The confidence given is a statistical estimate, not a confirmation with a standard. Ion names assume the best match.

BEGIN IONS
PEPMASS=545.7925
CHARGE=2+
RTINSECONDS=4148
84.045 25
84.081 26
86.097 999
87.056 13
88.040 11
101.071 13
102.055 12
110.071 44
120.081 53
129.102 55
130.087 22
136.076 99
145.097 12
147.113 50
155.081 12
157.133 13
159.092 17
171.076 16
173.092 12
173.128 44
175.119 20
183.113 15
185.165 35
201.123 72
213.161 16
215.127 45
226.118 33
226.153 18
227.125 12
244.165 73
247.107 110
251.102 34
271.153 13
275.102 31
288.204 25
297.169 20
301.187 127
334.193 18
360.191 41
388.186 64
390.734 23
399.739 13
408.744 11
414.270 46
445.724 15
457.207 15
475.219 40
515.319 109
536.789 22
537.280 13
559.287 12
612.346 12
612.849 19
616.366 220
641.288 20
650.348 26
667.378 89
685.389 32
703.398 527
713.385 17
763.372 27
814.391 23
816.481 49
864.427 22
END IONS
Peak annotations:
* 147.113 = y1+ +K
* 244.165 = y2+ +P
* 301.187 = y3+ +G
* 414.270 = y4+ +L
* 515.319 = y5+ +T
* 616.366 = y6+ +T
* 703.398 = y7+ +S
* 816.481 = y8+ +L
* 408.744 = y8++
* 275.102 = b2+ +(pyro)-QY
* 388.186 = b3+ +L
* 475.219 = b4+ +S
* 129.102 = y1-H2O+
* 130.087 = y1-NH3+
* 226.153 = y2-H2O+
* 685.389 = y7-H2O+
* 399.739 = y8-H2O++
* 457.207 = b4-H2O+
* 84.045 = a1+
* 247.107 = a2+
* 360.191 = a3+
* 536.789 = prec-H2O++
* 537.280 = prec-NH3++
* 155.081 = GP internal
* 173.128 = LS-CO internal
* 183.113 = LS-H2O internal
* 201.123 = LS internal
* 84.081 = imm. K-NH3
* 86.097 = imm. L/I
* 101.071 = imm. Q
* 136.076 = imm. Y
Hits:
- (pyro)-QYLSTTLGPK | 99%
Modifications: cyclisation to pyroglutamate on the N-terminus
Formula: C50H79N11O16
Precursor error: -0.2 ppm
Cleavages seen: 8 of 9
From protein: Transcription factor E3 (TFE3, P19532)
Residues: 201-210
Measured neutral mass: 1089.570 Da
Order not shown by the fragments: Q1-Y2

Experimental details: The sample was sourced from Homo sapiens. Sample details: strain: U2OS; treatment: hydroxyurea; time: 24 h; extract: His10-SUMO-2 conjugate purification (denaturing). Digestion was done with trypsin. Ion dissociation was performed by HCD.